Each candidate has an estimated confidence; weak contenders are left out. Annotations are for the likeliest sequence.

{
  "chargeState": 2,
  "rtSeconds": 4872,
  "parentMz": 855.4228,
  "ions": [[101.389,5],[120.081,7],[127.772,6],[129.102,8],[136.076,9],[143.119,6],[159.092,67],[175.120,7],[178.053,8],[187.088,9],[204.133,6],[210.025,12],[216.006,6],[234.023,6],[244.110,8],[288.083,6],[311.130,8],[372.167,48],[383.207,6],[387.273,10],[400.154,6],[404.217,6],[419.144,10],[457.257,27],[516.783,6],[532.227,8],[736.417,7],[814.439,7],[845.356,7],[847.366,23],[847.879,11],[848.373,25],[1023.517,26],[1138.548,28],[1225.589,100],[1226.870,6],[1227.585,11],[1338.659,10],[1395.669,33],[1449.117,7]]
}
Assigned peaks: y_1 (175.120) | y_3 (387.273) | y_5 (736.417) | y_8 (1023.517) | y_9 (1138.548) | y_10 (1225.589) | y_11 (1338.659) | y_12 (1395.669) | b_4 (372.167) | int. GW (244.110) | immonium Y (136.076) | immonium W (159.092)
Matches:
#1 AGWGISDGTEYWIVR	very high
Modifications: none; Monoisotopic mass: 1708.8209 Da; Mass error: +5.9 ppm; Explained intensity: 58%; Protein match: Cathepsin Z (CTSZ, Q9UBR2); Residues: 246-260; Taxon: Homo sapiens; Specificity: one end was not made by the enzyme; Stretches of unproven order: A1-W3, G8-E10, Y11-W12, I13-V14

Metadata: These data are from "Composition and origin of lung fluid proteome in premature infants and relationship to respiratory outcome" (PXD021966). Material from Homo sapiens was analysed. Recorded for this sample: material: tracheal aspirate; clinical group: intubated premature infant with lung injury. Enzyme: trypsin. Acquisition: HCD on Q Exactive.